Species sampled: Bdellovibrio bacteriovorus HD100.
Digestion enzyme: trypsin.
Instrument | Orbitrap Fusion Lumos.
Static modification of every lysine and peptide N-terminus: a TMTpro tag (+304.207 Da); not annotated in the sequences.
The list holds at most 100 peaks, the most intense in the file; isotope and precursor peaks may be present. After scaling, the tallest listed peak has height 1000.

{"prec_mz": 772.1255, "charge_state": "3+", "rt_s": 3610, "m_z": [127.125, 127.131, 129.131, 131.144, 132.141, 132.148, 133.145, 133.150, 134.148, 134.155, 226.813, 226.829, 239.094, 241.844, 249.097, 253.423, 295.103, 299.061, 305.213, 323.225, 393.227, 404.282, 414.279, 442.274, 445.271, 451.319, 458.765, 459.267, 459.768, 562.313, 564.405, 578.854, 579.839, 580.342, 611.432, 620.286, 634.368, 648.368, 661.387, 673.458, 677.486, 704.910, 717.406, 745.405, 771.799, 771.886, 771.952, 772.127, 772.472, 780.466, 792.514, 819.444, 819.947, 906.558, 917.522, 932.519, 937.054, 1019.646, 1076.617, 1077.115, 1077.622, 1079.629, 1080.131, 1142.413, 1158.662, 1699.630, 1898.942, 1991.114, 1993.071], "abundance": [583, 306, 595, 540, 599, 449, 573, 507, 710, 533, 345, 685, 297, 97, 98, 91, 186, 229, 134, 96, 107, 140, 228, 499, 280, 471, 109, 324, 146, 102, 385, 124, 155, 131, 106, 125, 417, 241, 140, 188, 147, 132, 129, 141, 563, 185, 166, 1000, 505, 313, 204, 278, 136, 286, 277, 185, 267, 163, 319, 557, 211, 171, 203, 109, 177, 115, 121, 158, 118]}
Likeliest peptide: HPLQHIQHLNDILK
Confidence: very high, 99%
PTMs: only the fixed ones
Molecular formula: C93[13C]14H174N26[15N]4O26
Monoisotopic mass: 2313.3567 Da
Error: -0.9 ppm
Bonds covered: 10 of 13
Species: Bdellovibrio bacteriovorus
Measured neutral mass: 2313.355 Da
Order not shown by the fragments: P2-Q4, I6-Q7
Peak labels: {"772.13": "precursor^3", "134.15": "reporter ion", "132.14": "reporter ion", "129.13": "reporter ion", "127.13": "reporter ion", "133.15": "reporter ion", "131.14": "reporter ion", "134.16": "reporter ion", "133.15": "reporter ion", "442.27": "b1", "451.32": "y1", "132.15": "reporter ion", "634.37": "y8-NH3^2", "564.41": "y2", "459.27": "b5^2", "780.47": "b4", "127.13": "reporter ion", "906.56": "y5", "445.27": "y5-NH3^2", "819.44": "b11^2", "917.52": "b5", "937.05": "y13^2", "648.37": "b8^2", "414.28": "a1", "792.51": "y4", "932.52": "b13^2", "1158.66": "b7", "1019.65": "y6", "579.84": "b7^2", "677.49": "y3", "459.77": "b5^2 13C", "819.95": "b11^2 13C", "305.21": "cleaved tag", "704.91": "b9^2", "580.34": "b7^2 13C", "717.41": "internal PLQHIQ", "578.85": "y7^2"}